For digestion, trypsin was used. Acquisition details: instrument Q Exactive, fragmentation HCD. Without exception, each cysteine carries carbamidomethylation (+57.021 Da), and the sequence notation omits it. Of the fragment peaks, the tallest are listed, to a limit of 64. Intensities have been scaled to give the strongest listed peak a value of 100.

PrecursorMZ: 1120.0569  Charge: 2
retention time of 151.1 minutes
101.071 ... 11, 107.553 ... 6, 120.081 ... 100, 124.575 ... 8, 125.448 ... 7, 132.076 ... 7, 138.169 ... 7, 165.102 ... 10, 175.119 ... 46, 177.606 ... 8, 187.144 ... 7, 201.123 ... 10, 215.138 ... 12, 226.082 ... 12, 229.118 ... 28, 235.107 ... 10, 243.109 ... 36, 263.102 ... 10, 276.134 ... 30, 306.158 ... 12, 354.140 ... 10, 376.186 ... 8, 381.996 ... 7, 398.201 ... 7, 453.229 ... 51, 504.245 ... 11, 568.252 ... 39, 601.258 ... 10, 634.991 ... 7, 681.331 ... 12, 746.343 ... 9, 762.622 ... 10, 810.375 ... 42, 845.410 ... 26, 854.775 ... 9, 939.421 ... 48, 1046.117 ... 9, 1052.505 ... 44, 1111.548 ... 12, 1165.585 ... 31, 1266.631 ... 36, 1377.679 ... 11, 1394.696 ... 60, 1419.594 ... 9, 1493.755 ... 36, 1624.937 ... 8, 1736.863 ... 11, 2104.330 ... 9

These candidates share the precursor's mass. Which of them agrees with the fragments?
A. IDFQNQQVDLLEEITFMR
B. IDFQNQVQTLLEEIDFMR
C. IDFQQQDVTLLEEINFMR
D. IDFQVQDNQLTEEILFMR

Answer B: IDFQNQVQTLLEEIDFMR.

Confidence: 0.99
Identified fragments: 175.12 -> y1 +R, 306.16 -> y2 +M, 453.23 -> y3 +F, 568.25 -> y4 +D, 681.33 -> y5 +I, 810.38 -> y6 +E, 939.42 -> y7 +E, 1052.51 -> y8 +L, 1165.59 -> y9 +L, 1266.63 -> y10 +T, 1394.70 -> y11 +Q, 1493.76 -> y12 +V, 229.12 -> b2 +ID, 376.19 -> b3 +F, 504.25 -> b4 +Q, 746.34 -> b6 +NQ, 845.41 -> b7 +V, 1377.68 -> y11-NH3, 601.26 -> b5-NH3, 201.12 -> a2, 1111.55 -> parent-NH3^2, 187.14 -> internal TL-CO, 215.14 -> internal TL, 235.11 -> internal DF-CO, 243.11 -> internal QN, 263.10 -> internal DF, 276.13 -> internal FQ, 101.07 -> Imm-Q, 120.08 -> Imm-F